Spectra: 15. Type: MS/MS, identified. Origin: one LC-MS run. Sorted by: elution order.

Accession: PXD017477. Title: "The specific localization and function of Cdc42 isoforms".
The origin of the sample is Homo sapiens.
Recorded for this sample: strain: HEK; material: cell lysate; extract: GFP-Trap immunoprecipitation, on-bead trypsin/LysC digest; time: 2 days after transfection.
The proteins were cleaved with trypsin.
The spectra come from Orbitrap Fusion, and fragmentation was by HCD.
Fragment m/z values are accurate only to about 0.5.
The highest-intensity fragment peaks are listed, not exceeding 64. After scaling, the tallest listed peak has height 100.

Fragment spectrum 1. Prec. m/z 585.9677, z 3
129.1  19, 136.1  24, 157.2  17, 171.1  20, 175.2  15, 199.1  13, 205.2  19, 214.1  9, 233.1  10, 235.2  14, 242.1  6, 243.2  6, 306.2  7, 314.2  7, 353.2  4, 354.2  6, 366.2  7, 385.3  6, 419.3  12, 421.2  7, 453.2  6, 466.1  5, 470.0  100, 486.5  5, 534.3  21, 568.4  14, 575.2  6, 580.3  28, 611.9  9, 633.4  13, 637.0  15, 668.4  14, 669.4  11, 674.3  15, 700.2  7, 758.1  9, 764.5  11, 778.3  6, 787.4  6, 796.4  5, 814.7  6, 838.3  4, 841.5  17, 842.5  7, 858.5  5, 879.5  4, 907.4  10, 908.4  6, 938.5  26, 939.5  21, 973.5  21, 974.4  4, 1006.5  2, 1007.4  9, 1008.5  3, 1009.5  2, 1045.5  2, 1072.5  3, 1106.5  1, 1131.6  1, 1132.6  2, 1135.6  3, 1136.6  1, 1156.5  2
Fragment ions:
* 580.3 = parent-H2O^3
* 534.3 = y4
* 157.2 = y1-H2O
* 637.0 = y10^2
* 175.2 = y1
* 568.4 = y9^2
* 633.4 = y5
* 419.3 = y3
* 764.5 = y6
* 1007.4 = y8
* 214.1 = a2
* 758.1 = y12^2
* 611.9 = b10^2
* 306.2 = y2
* 242.1 = b2
* 814.7 = y13^2
* 354.2 = b3-NH3
* 353.2 = b3-H2O
* 1008.5 = y8 M+1
* 1135.6 = y9
* 1136.6 = y9 M+1
Call: QLELHKDQMVDIMR [confident, 99%]
Mods: none | Calculated monoisotopic mass: 1754.8808 Da

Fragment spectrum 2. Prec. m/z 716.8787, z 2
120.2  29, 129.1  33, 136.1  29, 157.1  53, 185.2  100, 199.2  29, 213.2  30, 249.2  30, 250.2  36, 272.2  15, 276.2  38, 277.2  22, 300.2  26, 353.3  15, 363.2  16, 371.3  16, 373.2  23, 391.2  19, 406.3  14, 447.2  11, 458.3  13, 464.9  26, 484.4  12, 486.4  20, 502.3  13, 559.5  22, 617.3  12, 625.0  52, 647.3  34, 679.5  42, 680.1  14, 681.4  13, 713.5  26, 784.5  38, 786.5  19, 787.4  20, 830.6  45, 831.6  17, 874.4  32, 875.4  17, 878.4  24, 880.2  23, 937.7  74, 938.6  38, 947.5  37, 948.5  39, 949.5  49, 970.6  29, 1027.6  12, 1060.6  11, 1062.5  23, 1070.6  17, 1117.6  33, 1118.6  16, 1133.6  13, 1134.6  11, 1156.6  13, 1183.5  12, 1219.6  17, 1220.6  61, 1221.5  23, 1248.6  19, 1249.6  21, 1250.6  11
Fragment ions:
* 185.2 = b2
* 157.1 = a2
* 625.0 = y11^2
* 784.5 = y7
* 947.5 = y8
* 250.2 = y2
* 647.3 = y6
* 1117.6 = y10
* 129.1 = y1-H2O
* 136.1 = immonium Y
* 373.2 = b4
* 559.5 = y10^2
* 486.4 = b5
* 1248.6 = y11
* 786.5 = b7
* 1070.6 = b10
* 1118.6 = y10 M+1
* 363.2 = y3
* 458.3 = a5
* 681.4 = y12^2
* 1183.5 = b11
* 1060.6 = y9
Call: ALMGLYHGQVLCK [fairly confident, 90%]

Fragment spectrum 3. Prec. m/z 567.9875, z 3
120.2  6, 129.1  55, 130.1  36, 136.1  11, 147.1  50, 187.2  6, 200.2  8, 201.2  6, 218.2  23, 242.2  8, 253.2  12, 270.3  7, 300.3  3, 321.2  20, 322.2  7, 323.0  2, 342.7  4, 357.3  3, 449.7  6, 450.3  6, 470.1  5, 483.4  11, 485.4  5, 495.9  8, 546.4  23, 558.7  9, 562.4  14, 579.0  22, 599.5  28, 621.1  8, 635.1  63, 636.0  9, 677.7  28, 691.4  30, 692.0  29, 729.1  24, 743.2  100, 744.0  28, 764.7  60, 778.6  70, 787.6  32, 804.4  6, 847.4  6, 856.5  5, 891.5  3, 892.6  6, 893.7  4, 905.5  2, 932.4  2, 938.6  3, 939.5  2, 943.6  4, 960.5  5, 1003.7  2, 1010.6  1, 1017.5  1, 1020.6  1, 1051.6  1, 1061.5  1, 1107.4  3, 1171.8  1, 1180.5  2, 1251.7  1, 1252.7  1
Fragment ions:
* 743.2 = b13^2
* 778.6 = b14^2
* 635.1 = b11^2
* 129.1 = y1-H2O
* 147.1 = y1
* 691.4 = b12^2
* 599.5 = b10^2
* 546.4 = b4
* 218.2 = y2
* 579.0 = y11^2
* 321.2 = y3
* 562.4 = parent-H2O^3
* 253.2 = b2-NH3 or y5^2
* 200.2 = y2-H2O or b3-H2O^2
* 242.2 = a2
* 270.3 = b2
* 120.2 = immonium F
* 804.4 = y8
* 449.7 = b7^2
* 960.5 = y9
* 943.6 = y9-NH3
* 938.6 = b8-NH3
* 939.5 = b8-NH3 M+1
Call: LRFEPVRGLEAICAK [fairly confident, 90%]

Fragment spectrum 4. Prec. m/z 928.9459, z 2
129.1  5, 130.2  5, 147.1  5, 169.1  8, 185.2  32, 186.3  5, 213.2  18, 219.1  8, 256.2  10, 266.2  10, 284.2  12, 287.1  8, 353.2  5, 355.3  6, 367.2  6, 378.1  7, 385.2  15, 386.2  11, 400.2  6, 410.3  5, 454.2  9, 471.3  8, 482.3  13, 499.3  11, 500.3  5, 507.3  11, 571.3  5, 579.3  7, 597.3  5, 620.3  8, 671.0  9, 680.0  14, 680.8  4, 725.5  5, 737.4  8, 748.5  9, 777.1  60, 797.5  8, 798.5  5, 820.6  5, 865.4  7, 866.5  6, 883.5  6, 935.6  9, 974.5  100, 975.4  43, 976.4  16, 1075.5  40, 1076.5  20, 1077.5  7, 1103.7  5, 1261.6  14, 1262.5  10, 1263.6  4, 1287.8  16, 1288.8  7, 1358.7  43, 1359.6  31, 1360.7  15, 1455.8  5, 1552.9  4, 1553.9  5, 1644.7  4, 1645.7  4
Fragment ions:
* 974.5 = y8
* 975.4 = y8 M+1
* 1358.7 = y11
* 1075.5 = y9
* 185.2 = a2
* 1359.6 = y11 M+1
* 1076.5 = y9 M+1
* 213.2 = b2
* 385.2 = b4
* 680.0 = y11^2
* 1261.6 = y10
* 482.3 = b5-NH3
* 507.3 = y4
* 499.3 = b5
* 1262.5 = y10 M+1
* 671.0 = y11-H2O^2
* 748.5 = y6
* 471.3 = a5
* 620.3 = y5
* 378.1 = y3
* 579.3 = b6-NH3
* 865.4 = b8-H2O
* 883.5 = b8
* 367.2 = b4-H2O
* 130.2 = y1-NH3
* 147.1 = y1
* 129.1 = y1-H2O
* 1455.8 = y12-NH3
* 1644.7 = y14
* 1645.7 = y14 M+1
Call: VIGDNPWTPEQLEQCK [fairly confident, 90%]

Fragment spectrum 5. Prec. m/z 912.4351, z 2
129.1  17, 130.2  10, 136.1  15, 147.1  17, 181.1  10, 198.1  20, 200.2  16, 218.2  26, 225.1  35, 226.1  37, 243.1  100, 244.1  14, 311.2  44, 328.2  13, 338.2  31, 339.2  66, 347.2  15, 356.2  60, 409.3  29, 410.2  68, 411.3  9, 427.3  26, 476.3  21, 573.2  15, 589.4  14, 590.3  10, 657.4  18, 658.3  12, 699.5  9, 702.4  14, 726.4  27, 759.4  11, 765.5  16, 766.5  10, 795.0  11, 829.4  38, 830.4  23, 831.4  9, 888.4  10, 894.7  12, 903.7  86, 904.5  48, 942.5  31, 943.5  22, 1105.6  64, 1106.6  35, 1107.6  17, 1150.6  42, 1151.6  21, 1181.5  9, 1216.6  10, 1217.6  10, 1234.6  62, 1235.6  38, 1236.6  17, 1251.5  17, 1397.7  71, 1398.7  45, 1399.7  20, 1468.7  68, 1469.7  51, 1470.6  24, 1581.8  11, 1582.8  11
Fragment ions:
* 243.1 = b2
* 903.7 = parent-H2O^2
* 1397.7 = y11
* 1468.7 = y12
* 410.2 = b4-NH3
* 339.2 = b3-NH3
* 1105.6 = y9
* 1234.6 = y10
* 356.2 = b3
* 1469.7 = y12 M+1
* 1398.7 = y11 M+1
* 829.4 = y7
* 226.1 = b2-NH3
* 225.1 = b2-H2O
* 1106.6 = y9 M+1
* 942.5 = y8
* 338.2 = b3-H2O
* 409.3 = b4-H2O
* 726.4 = y6
* 427.3 = b4
* 218.2 = y2
* 830.4 = y7 M+1
* 943.5 = y8 M+1
* 476.3 = y4
* 147.1 = y1
* 129.1 = y1-H2O
* 200.2 = y2-H2O
* 136.1 = immonium Y
* 347.2 = y3
* 573.2 = b5-NH3
* 589.4 = y5
* 702.4 = b6-NH3
* 328.2 = a3
* 1581.8 = y13
* 1582.8 = y13 M+1
* 590.3 = b5
* 1216.6 = y10-H2O
* 699.5 = y11^2
* 411.3 = b4-NH3 M+1
Call: QNIAYEYLCHLEEAK [fairly confident, 90%]

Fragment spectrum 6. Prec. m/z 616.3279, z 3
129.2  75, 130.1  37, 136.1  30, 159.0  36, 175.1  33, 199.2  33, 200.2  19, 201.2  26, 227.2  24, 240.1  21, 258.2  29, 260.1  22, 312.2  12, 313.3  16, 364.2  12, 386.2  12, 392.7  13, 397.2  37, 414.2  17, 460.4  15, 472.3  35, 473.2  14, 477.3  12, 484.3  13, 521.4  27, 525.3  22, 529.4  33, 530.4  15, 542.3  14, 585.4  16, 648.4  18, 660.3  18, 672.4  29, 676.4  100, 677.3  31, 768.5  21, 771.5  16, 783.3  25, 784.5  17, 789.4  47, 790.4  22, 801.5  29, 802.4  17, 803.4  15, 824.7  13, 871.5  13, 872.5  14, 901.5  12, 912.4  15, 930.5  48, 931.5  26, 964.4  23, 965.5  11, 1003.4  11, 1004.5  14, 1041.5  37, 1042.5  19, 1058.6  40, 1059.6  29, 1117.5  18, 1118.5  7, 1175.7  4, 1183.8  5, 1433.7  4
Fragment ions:
* 676.4 = b6
* 129.2 = y1-H2O
* 930.5 = y7
* 789.4 = b7
* 1058.6 = y8
* 397.2 = y3
* 199.2 = y3^2
* 529.4 = b5
* 677.3 = b6 M+1
* 801.5 = y6
* 672.4 = y5
* 1059.6 = y8 M+1
* 931.5 = y7 M+1
* 260.1 = y2
* 790.4 = b7 M+1
* 525.3 = y4
* 660.3 = y10^2
* 414.2 = b4
* 802.4 = y6 M+1
* 313.3 = b3
* 530.4 = b5 M+1
* 824.7 = y13^2
* 386.2 = a4 or b7-H2O^2
* 1175.7 = b10
* 1433.7 = y11
Call: KALTDFIQEEFQHLK [confident, 99%]
Mods: none | Calculated monoisotopic mass: 1845.9625 Da

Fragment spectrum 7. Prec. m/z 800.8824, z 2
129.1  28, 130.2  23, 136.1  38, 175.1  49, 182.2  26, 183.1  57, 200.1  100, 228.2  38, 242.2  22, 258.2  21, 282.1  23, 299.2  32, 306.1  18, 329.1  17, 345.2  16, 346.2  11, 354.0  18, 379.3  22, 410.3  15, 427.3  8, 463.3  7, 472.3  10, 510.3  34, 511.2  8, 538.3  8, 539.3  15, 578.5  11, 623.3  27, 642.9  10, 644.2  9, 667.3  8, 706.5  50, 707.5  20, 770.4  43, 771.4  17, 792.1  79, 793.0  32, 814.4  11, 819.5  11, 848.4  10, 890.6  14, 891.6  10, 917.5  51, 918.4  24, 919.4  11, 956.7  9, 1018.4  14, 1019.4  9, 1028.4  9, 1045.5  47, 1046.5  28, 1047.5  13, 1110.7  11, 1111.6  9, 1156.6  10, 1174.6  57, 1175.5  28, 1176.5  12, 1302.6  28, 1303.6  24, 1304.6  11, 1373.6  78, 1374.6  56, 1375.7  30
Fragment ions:
* 200.1 = a2
* 792.1 = parent-H2O^2
* 1373.6 = y11
* 1174.6 = y9
* 1374.6 = y11 M+1
* 917.5 = y7
* 175.1 = y1
* 1045.5 = y8
* 770.4 = y6
* 228.2 = b2
* 510.3 = y4
* 299.2 = b3
* 1046.5 = y8 M+1
* 1175.5 = y9 M+1
* 1302.6 = y10
* 623.3 = y5
* 1303.6 = y10 M+1
* 918.4 = y7 M+1
* 282.1 = b3-NH3
* 379.3 = y3
* 258.2 = y2-H2O
* 771.4 = y6 M+1
* 410.3 = b4-NH3
* 539.3 = b5-NH3
* 814.4 = b7-NH3
* 1156.6 = y9-H2O
* 538.3 = b5-H2O
* 511.2 = y4 M+1
* 667.3 = b6-NH3
* 427.3 = b4
Call: QVAQEQFFLMCTR [fairly confident, 90%]

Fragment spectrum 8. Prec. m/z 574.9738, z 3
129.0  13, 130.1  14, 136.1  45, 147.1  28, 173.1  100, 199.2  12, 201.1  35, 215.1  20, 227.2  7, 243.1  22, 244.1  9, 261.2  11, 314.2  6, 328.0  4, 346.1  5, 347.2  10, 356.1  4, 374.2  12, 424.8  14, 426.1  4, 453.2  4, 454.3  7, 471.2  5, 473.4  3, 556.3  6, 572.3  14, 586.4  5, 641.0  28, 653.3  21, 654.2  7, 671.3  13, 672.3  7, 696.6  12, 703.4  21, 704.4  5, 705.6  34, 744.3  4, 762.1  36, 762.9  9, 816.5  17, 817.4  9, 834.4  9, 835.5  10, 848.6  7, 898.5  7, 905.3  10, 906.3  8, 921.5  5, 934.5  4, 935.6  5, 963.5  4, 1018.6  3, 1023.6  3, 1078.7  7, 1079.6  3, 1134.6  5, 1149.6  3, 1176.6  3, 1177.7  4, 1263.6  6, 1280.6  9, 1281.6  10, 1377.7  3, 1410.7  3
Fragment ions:
* 173.1 = a2
* 762.1 = y13^2
* 201.1 = b2
* 705.6 = y12^2
* 641.0 = y11^2
* 147.1 = y1
* 243.1 = y2-NH3
* 130.1 = y1-NH3
* 424.8 = y7^2
* 129.0 = y1-H2O
* 696.6 = y12-H2O^2
* 347.2 = y3
* 1280.6 = y11
* 1078.7 = y9
* 848.6 = y7
* 1263.6 = y11-NH3
* 314.2 = b3
* 1177.7 = y10
* 963.5 = y8
* 1079.6 = y9 M+1
* 473.4 = y8-H2O^2
Call: SIIECVDDFRVVSLK [fairly confident, 90%]

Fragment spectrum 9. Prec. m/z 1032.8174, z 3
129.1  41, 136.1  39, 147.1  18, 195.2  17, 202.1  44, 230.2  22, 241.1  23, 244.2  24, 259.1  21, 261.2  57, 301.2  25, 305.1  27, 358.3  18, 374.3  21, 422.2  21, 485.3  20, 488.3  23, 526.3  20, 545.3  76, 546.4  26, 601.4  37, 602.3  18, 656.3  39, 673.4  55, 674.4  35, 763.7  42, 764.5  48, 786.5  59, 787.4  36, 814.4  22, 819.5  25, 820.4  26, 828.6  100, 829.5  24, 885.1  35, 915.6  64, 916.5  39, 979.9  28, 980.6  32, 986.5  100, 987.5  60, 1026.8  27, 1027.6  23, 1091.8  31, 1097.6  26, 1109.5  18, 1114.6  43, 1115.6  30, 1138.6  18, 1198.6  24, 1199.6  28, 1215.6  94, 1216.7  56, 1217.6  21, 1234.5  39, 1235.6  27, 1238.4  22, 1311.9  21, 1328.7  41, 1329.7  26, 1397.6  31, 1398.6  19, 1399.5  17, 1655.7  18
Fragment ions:
* 986.5 = y9
* 828.6 = b14^2
* 1215.6 = y11
* 545.3 = y5
* 915.6 = y8
* 987.5 = y9 M+1
* 786.5 = y7
* 261.2 = y2
* 1216.7 = y11 M+1
* 673.4 = y6
* 202.1 = b2
* 1114.6 = y10
* 763.7 = b13^2
* 129.1 = y1-H2O
* 1328.7 = y12
* 916.5 = y8 M+1
* 1234.5 = b11
* 656.3 = y6-NH3
* 136.1 = immonium Y
* 787.4 = y7 M+1
* 885.1 = b15^2
* 1091.8 = b19^2
* 1397.6 = b12
* 1115.6 = y10 M+1
* 1235.6 = b11 M+1
* 1026.8 = parent-H2O^3
* 305.1 = b3
* 1329.7 = y12 M+1
* 1097.6 = y10-NH3
* 546.4 = y5 M+1
* 819.5 = b14-H2O^2
* 244.2 = y2-NH3 or b5-H2O^2
* 1198.6 = y11-NH3
* 488.3 = y4
* 374.3 = y3
* 1398.6 = b12 M+1
* 147.1 = y1
* 1655.7 = b14
Call: NSCISEEERDAYEELLTQAEIQGNINK [fairly confident, 90%]

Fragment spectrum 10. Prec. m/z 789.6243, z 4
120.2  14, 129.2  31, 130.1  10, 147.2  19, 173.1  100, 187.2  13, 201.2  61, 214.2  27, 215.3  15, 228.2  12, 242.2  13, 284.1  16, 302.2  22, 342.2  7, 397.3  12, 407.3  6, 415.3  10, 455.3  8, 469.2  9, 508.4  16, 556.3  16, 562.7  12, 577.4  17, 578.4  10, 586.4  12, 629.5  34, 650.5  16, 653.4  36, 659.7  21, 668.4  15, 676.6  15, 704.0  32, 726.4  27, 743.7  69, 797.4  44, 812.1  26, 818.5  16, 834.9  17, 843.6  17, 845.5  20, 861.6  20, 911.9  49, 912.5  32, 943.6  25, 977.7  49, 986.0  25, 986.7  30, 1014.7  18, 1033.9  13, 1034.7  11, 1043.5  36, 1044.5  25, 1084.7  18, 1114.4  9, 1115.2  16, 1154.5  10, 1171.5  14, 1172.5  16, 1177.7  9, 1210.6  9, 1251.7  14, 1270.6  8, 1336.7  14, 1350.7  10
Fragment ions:
* 173.1 = a2
* 743.7 = b19^3
* 201.2 = b2
* 797.4 = y7
* 1043.5 = y9
* 629.5 = b16^3
* 129.2 = y1-H2O
* 726.4 = y6
* 986.0 = y25^3
* 943.6 = b16^2
* 1044.5 = y9 M+1
* 147.2 = y1
* 508.4 = y4
* 120.2 = immonium F
* 1171.5 = y10
* 242.2 = y2-H2O
* 586.4 = y10^2
* 397.3 = b4-NH3
* 1154.5 = y10-NH3
* 1177.7 = y20^2
* 1270.6 = y11
* 407.3 = y3
Call: TVVNKLFEFMHETHDGVQDMACDTFIK [fairly confident, 90%]

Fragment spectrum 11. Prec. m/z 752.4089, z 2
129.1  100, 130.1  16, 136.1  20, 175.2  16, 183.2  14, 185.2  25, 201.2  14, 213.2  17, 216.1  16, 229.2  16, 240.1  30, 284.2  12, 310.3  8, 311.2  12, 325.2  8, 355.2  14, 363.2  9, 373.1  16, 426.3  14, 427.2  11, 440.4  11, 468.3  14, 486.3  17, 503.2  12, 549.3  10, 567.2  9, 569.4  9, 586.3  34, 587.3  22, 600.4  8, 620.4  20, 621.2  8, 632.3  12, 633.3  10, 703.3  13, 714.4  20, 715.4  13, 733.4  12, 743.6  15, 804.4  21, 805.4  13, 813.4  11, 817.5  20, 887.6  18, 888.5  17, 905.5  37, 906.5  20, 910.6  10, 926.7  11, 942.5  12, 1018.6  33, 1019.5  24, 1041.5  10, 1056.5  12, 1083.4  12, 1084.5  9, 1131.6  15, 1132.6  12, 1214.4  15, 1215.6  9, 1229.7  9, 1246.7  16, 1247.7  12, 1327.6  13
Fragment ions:
* 129.1 = y1-H2O
* 905.5 = y9
* 1018.6 = y10
* 240.1 = b2-H2O
* 1019.5 = y10 M+1
* 804.4 = y8
* 906.5 = y9 M+1
* 620.4 = y6
* 486.3 = b4
* 1246.7 = y12
* 373.1 = b3
* 743.6 = parent-H2O^2
* 1131.6 = y11
* 468.3 = b4-H2O
* 355.2 = b3-H2O
* 805.4 = y8 M+1
* 1247.7 = y12 M+1
* 1132.6 = y11 M+1
* 733.4 = y7
* 549.3 = y5
* 1229.7 = y12-NH3
* 363.2 = y3
* 621.2 = y6 M+1
Call: EKDILTAIAADLCK [fairly confident, 90%]

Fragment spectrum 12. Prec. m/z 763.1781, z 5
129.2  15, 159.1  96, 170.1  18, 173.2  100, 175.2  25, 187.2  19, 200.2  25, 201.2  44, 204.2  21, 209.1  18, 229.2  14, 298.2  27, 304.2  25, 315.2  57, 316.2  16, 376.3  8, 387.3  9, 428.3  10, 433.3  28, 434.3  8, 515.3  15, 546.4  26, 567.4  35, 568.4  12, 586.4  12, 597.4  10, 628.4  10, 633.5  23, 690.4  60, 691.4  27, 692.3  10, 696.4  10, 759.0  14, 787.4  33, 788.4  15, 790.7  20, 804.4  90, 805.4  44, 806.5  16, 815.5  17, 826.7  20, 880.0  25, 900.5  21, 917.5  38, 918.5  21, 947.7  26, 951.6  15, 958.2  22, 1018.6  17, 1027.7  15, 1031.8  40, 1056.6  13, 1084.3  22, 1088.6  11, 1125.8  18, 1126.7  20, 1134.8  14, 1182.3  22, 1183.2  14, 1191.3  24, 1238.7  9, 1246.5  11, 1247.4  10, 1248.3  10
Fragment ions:
* 173.2 = a2
* 159.1 = immonium W
* 804.4 = y7
* 690.4 = y6
* 805.4 = y7 M+1
* 201.2 = b2
* 917.5 = y8
* 787.4 = y7-NH3
* 433.3 = y3
* 691.4 = y6 M+1
* 546.4 = y4
* 175.2 = y1
* 304.2 = y2
* 633.5 = y5
* 900.5 = b8-NH3 or y8-NH3
* 918.5 = y8 M+1
* 790.7 = b14^2
* 1018.6 = y9
* 788.4 = y7-NH3 M+1
* 515.3 = b4
* 628.4 = b5
* 387.3 = b3
* 434.3 = y3 M+1
Call: TVWQLSDSSPIDHLNFHKPDFSELTLNGSLEER [fairly confident, 90%]
Mods: none | Calculated monoisotopic mass: 3810.8489 Da

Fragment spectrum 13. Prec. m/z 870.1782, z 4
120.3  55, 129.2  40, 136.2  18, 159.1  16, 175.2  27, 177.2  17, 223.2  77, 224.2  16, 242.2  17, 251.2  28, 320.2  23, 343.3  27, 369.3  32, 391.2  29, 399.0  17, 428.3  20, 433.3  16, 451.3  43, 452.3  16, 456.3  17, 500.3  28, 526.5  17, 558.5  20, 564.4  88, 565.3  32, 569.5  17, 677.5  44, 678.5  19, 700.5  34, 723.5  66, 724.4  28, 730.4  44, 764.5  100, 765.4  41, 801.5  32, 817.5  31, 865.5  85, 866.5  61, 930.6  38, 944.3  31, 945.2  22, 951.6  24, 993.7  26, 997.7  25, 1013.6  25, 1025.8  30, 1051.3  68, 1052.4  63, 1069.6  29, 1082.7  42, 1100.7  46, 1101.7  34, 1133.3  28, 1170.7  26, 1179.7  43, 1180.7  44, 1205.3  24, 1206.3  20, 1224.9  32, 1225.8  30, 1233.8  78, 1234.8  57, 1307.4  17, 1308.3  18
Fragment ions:
* 764.5 = y6
* 564.4 = y4
* 865.5 = y7
* 1233.8 = b25^2
* 866.5 = y7 M+1
* 120.3 = immonium F
* 677.5 = y5
* 451.3 = y3
* 1082.7 = b21^2
* 765.4 = y6 M+1
* 930.6 = b9
* 565.3 = y4 M+1
* 1025.8 = b19^2
* 1069.6 = y9
* 1133.3 = b22^2
* 175.2 = y1
* 993.7 = y19-H2O^2
* 1205.3 = b24^2
* 558.5 = b11^2
* 428.3 = b4
* 678.5 = y5 M+1
* 242.2 = b2
* 1307.4 = b26^2
* 433.3 = y7^2 or y3-H2O
* 452.3 = y3 M+1
Call: KLADQCTGLQGFLVFHSFGGGTGSGFTSLLM[+15.9949]ER [fairly confident, 90%]

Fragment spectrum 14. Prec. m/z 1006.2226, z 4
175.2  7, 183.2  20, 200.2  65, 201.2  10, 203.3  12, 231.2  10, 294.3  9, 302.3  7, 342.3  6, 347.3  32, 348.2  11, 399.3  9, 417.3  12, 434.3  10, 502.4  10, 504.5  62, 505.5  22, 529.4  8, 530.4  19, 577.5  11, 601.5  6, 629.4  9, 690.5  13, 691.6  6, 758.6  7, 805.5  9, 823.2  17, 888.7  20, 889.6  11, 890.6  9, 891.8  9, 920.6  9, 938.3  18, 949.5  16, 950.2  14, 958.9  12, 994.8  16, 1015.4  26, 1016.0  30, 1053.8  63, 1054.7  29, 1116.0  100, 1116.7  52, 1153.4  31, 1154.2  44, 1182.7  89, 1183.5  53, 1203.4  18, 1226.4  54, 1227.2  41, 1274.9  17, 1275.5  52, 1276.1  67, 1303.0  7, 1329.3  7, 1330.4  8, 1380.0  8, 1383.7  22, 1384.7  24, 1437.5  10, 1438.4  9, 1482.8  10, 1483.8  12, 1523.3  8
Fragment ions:
* 1116.0 = y30^3
* 1182.7 = y32^3
* 200.2 = b2
* 1053.8 = y29^3
* 1226.4 = y33^3
* 347.3 = b3
* 1153.4 = y31^3
* 1015.4 = y28^3
* 888.7 = y16^2
* 183.2 = b2-NH3
* 1203.4 = y22^2
* 823.2 = y15^2
* 994.8 = y18^2
* 577.5 = y5
* 1437.5 = y26^2
* 805.5 = y7
* 920.6 = y8
* 1380.0 = y25^2
* 1329.3 = y24^2
* 175.2 = y1
Call: AQFMSLWDGLDTDHSCQVIVMGATNRPQDLDSAIMR [fairly confident, 90%]

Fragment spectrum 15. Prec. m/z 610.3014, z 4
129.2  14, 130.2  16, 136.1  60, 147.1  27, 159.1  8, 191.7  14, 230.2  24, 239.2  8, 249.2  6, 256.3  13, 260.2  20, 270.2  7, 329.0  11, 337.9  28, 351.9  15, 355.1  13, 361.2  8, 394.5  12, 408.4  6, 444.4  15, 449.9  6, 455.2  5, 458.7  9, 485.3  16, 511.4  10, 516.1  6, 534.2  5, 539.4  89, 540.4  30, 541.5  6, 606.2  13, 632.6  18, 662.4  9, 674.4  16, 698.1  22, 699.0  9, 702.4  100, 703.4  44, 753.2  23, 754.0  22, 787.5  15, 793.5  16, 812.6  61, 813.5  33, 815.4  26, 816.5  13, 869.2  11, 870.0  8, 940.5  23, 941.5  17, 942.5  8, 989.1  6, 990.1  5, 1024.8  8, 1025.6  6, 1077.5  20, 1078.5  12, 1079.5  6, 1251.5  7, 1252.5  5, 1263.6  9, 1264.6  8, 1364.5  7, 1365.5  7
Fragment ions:
* 702.4 = b6
* 539.4 = b5 or y9^2
* 812.6 = y13^2
* 136.1 = immonium Y
* 703.4 = b6 M+1
* 147.1 = y1
* 815.4 = b7
* 940.5 = y8
* 698.1 = y11^2
* 1077.5 = y9
* 260.2 = y2
* 632.6 = y10^2
* 941.5 = y8 M+1
* 674.4 = a6
* 793.5 = y7
* 130.2 = y1-NH3
* 444.4 = y4
* 787.5 = a7
* 351.9 = b6^2
* 256.3 = b2
* 606.2 = parent-H2O^4
* 816.5 = b7 M+1
* 1078.5 = y9 M+1
* 869.2 = y14^2
* 511.4 = a5
* 1263.6 = y10
* 458.7 = b8^2
* 662.4 = y6
* 239.2 = b2-NH3
* 159.1 = immonium W
* 1264.6 = y10 M+1
* 270.2 = b5^2
* 989.1 = b16-H2O^2
* 408.4 = b7^2
Call: VRGPEYLTQMWHFMCDALIK [fairly confident, 90%]